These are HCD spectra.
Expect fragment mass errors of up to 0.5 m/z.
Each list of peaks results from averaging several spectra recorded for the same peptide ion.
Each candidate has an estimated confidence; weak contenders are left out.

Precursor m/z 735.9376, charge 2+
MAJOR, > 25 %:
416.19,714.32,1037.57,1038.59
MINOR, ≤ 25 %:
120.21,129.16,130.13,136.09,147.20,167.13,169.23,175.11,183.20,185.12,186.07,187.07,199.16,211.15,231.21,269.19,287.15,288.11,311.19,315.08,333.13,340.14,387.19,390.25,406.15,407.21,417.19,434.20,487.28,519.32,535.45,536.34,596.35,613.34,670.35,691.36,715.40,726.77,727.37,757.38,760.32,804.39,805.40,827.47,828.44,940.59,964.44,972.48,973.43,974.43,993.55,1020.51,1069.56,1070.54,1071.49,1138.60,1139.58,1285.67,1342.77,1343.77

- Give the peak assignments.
  175.11 y1 +R
387.19 y3 +IV
613.34 y5 +PE
714.32 y6 +T
827.47 y7 +I
940.59 y8 +L
1037.57 y9 +P
519.32 y9++
1138.60 y10 +T
1285.67 y11 +F
1342.77 y12 +G
186.07 b2 +KG
333.13 b3 +F
434.20 b4 +T
757.38 b7 +PLI
596.35 y5-NH3
1020.51 y9-NH3
315.08 b3-H2O
416.19 b4-H2O
406.15 a4
120.21 imm. F
715.40 y6 isotope
828.44 y7 isotope
1038.59 y9 isotope
1139.58 y10 isotope
1343.77 y12 isotope

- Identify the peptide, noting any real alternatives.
  KGFTPLITPEIVR - 99%